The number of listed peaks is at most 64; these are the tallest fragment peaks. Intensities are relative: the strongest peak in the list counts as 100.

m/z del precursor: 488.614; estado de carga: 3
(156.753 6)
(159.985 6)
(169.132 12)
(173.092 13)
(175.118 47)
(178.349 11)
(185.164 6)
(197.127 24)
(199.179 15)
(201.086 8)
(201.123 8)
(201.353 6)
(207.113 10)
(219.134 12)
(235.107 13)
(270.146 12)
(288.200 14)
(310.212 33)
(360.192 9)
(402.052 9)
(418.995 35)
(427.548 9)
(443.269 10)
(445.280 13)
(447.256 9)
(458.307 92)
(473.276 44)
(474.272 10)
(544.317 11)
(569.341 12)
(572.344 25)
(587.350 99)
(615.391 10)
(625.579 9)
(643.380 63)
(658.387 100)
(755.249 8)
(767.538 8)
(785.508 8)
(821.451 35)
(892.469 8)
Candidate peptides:
* PVLYVAYAEGLIR	99%
Modified residues: none
Chemical formula: C70H110N16O18
Calculated monoisotopic mass: 1462.8184 Da
Matched intensity: 75%
Cleavages seen: 10 of 12
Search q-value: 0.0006
Neutral mass: 1462.820 Da
Cleavage: one end was not made by the enzyme
Residues whose order the peaks leave open: P1-V2, G10-L11
Annotated peaks:
(156.753 6) [unassigned]
(159.985 6) [unassigned]
(169.132 12) [a_2]
(173.092 13) [int AE-28]
(175.118 47) [y_1]
(178.349 11) [unassigned]
(185.164 6) [unassigned]
(197.127 24) [b_2]
(199.179 15) [unassigned]
(201.086 8) [int AE]
(201.123 8) [unassigned]
(201.353 6) [unassigned]
(207.113 10) [int AY-28]
(219.134 12) [unassigned]
(235.107 13) [int AY]
(270.146 12) [unassigned]
(288.200 14) [y_2]
(310.212 33) [b_3]
(360.192 9) [unassigned]
(402.052 9) [unassigned]
(418.995 35) [unassigned]
(427.548 9) [unassigned]
(443.269 10) [unassigned]
(445.280 13) [a_4]
(447.256 9) [int LYVA]
(458.307 92) [y_4]
(473.276 44) [b_4]
(474.272 10) [unassigned]
(544.317 11) [unassigned]
(569.341 12) [y_5-18]
(572.344 25) [b_5]
(587.350 99) [y_5]
(615.391 10) [unassigned]
(625.579 9) [unassigned]
(643.380 63) [b_6]
(658.387 100) [y_6]
(755.249 8) [unassigned]
(767.538 8) [unassigned]
(785.508 8) [unassigned]
(821.451 35) [y_7]
(892.469 8) [unassigned]

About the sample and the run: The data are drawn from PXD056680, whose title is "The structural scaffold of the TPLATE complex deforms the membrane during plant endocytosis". Sample organism: Arabidopsis thaliana. The sample was digested using trypsin.